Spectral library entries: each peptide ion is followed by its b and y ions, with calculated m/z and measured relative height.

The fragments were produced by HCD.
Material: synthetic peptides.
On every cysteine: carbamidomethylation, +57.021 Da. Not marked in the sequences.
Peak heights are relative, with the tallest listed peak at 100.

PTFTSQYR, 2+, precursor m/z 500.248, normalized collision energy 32
(175.12 10) <y1>, (199.11 23) <b2>, (338.18 4) <y2>
(346.18 2) <b3>, (466.24 4) <y3>, (553.27 23) <y4>
(654.32 50) <y5>, (801.39 100) <y6>, (902.44 89) <y7>

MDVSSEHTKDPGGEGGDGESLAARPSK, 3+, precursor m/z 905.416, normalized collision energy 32
(147.11 4) <y1>, (234.14 2) <y2>, (247.07 52) <b2>
(331.20 17) <y3>, (346.14 15) <b3>, (415.25 4) <y8 2+>
(433.18 6) <b4>, (487.30 10) <y4>, (508.28 10) <y10 2+>
(558.34 19) <y5>, (565.79 2) <y11 2+>, (622.82 12) <y13 2+>
(629.37 38) <y6>, (649.25 2) <b6>, (671.29 6) <b13 2+>
(687.34 4) <y14 2+>, (715.85 6) <y15 2+>, (735.81 13) <b14 2+>
(742.46 23) <y7>, (744.36 6) <y16 2+>, (764.32 6) <b15 2+>
(786.31 13) <b7>, (792.88 100) <y17 2+>, (829.49 50) <y8>
(850.35 17) <b17 2+>, (878.86 4) <b18 2+>, (887.36 10) <b8>
(914.45 10) <y19 2+>, (943.38 10) <b19 2+>, (958.53 10) <y9>
(964.97 10) <y20 2+>, (986.89 4) <b20 2+>, (1015.55 38) <y10>
(1033.50 13) <y21 2+>, (1098.02 4) <y22 2+>, (1114.47 4) <b23 2+>
(1130.48 37) <b10>, (1141.54 6) <y23 2+>, (1185.05 13) <y24 2+>
(1187.60 12) <y12>, (1192.52 6) <b24 2+>, (1234.59 4) <y25 2+>
(1244.62 27) <y13>, (1284.55 4) <b12>, (1292.10 2) <y26 2+>
(1341.57 2) <b13>, (1373.67 4) <y14>, (1430.69 4) <y15>
(1487.71 4) <y16>, (1584.76 15) <y17>

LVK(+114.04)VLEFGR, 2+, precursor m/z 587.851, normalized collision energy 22
(175.12 3) <y1>, (213.16 22) <b2>, (232.14 10) <y2>
(379.21 20) <y3>, (455.30 47) <b3>, (481.77 100) <y7 2+>
(508.25 30) <y4>, (531.31 28) <y8 2+>, (554.37 25) <b4>
(621.34 52) <y5>, (667.45 16) <b5>, (720.40 69) <y6>
(796.49 11) <b6>, (943.56 7) <b7>, (962.54 58) <y7>
(1000.58 3) <b8>

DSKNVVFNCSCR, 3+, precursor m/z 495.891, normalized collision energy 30
(175.12 22) <y1>, (331.16 12) <b3>, (335.15 11) <y2>
(422.18 47) <y3>, (445.20 20) <b4>, (544.27 100) <b5>
(582.21 63) <y4>, (643.34 36) <b6>, (696.26 79) <y5>
(790.41 6) <b7>, (843.32 76) <y6>

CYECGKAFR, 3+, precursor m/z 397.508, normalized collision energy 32
(175.12 37) <y1>, (261.16 4) <y4 2+>, (289.67 14) <y5 2+>
(322.19 31) <y2>, (324.10 4) <b2>, (369.69 57) <y6 2+>
(393.22 100) <y3>, (434.21 23) <y7 2+>, (453.14 5) <b3>
(515.74 14) <y8 2+>, (521.32 17) <y4>, (578.34 66) <y5>
(738.37 37) <y6>, (867.41 11) <y7>

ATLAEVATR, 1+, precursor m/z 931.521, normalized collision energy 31
(175.12 87) <y1>, (276.17 9) <y2>, (286.18 9) <b3>
(347.20 16) <y3>, (357.21 31) <b4>, (446.27 100) <y4>
(486.26 71) <b5>, (585.32 48) <b6>, (656.36 10) <b7>

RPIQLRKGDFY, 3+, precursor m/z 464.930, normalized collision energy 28
(182.08 31) <y1>, (329.15 8) <y2>, (367.25 2) <b3>
(382.75 2) <b6 2+>, (446.80 2) <b7 2+>, (475.31 3) <b8 2+>
(495.30 1) <b4>, (532.82 100) <b9 2+>, (606.35 53) <b10 2+>
(618.84 4) <y10 2+>

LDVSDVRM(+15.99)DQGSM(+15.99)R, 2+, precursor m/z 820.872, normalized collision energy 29
(175.12 13) <y1>, (229.12 6) <b2>, (322.15 1) <y2>
(328.19 3) <b3>, (409.19 1) <y3>, (415.22 4) <b4>
(466.21 4) <y4>, (556.25 76) <y9 2+>, (594.27 45) <y5>
(629.31 3) <b6>, (706.82 100) <y12 2+>, (709.29 3) <y6>
(785.42 4) <b7>, (856.33 3) <y7>, (932.45 1) <b8>
(1047.48 28) <b9>, (1175.54 3) <b10>, (1232.56 3) <b11>
(1466.62 3) <b13>

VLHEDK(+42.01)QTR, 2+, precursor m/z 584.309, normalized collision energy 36
(175.12 6) <y1>, (213.16 2) <b2>, (276.17 3) <y2>
(350.22 13) <b3>, (404.23 3) <y3>, (478.23 100) <y7 2+>
(479.26 1) <b4>, (534.78 12) <y8 2+>, (574.33 21) <y4>
(594.29 1) <b5>, (689.36 32) <y5>, (818.40 63) <y6>
(955.46 27) <y7>, (1068.54 2) <y8>

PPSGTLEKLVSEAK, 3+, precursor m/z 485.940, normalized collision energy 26
(147.11 9) <y1>, (218.15 34) <y2>, (323.69 3) <y6 2+>
(387.74 8) <y7 2+>, (434.22 17) <y4>, (440.21 6) <b5>
(462.26 13) <b9 2+>, (511.80 5) <b10 2+>, (533.29 31) <y5>
(553.30 12) <b6>, (587.84 3) <y11 2+>, (619.83 13) <b12 2+>
(631.35 12) <y12 2+>, (646.38 30) <y6>, (655.35 6) <b13 2+>
(679.88 100) <y13 2+>, (682.34 27) <b7>, (774.47 8) <y7>
(810.44 12) <b8>, (903.51 3) <y8>